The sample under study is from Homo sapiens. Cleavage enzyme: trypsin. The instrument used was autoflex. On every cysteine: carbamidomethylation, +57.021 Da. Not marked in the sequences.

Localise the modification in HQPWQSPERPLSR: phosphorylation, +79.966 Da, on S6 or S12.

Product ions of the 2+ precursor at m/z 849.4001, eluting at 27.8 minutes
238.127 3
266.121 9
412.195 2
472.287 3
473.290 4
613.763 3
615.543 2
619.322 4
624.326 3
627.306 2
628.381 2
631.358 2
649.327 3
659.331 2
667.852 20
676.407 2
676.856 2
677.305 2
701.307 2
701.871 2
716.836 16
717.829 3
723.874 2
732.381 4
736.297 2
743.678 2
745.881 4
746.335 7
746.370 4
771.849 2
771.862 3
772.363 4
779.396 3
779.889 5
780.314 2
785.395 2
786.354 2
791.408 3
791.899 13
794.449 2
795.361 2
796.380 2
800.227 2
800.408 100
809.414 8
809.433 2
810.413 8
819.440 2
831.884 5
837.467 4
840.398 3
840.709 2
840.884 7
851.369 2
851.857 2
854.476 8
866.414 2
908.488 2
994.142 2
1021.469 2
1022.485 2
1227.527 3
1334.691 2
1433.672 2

y4+ at 472.287, b9++ at 613.763 and y7+ at 854.476 can be matched with the modification on S6, but not with it on S12. The modification is located at S6, i.e. HQPWQS[Phospho]PERPLSR.

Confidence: firm
Assignments:
472.287,y4+
628.381,y5+
854.476,y7+
1021.469,y8+
716.836,y11++
266.121,b2+
677.305,b5+
613.763,b9++
837.467,y7-NH3+
619.322,y10-H3PO4++
1334.691,y11-H3PO4+
667.852,y11-H3PO4++
771.862,y12-H2O++
772.363,y12-NH3++
746.335,b6-H3PO4+
238.127,a2+
800.408,precursor-H3PO4++
840.398,precursor-H2O++
840.884,precursor-NH3++
412.195,internal-QPW